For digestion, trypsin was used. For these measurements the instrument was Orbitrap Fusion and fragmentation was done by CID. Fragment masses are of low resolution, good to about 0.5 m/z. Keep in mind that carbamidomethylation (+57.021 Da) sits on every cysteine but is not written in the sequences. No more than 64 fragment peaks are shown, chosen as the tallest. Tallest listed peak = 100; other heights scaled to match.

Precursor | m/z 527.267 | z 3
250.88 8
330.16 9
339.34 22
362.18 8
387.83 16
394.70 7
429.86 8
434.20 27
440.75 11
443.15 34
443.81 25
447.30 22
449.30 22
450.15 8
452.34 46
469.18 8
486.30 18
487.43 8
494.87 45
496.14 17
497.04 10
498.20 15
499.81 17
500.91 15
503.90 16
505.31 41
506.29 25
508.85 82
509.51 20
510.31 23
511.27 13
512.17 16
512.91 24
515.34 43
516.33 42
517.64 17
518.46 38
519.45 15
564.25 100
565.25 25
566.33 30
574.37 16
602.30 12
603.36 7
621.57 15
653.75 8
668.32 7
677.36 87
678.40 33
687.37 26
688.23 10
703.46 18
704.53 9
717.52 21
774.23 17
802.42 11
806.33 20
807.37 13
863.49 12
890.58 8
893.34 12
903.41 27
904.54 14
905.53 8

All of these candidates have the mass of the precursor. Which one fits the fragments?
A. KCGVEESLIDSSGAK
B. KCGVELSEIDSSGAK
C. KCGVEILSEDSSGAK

Answer: B

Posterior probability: 99%
Annotation:
y7++ 339.34
y4 362.18
b7++ 387.83
y8-H2O++ 394.70
y9++ 447.30
y5 449.30
y5 13C 450.15
b8++ 452.34
y10++ 503.90
b9++ 508.85
y6 564.25
y6 13C 565.25
b10++ 566.33
b5 574.37
y7 677.36
y7 13C 678.40
b6 687.37
b6 13C 688.23
b14++ or y14-H2O++ 717.52
y8 806.33
y8 13C 807.37
y9 893.34
b8 903.41
b8 13C 904.54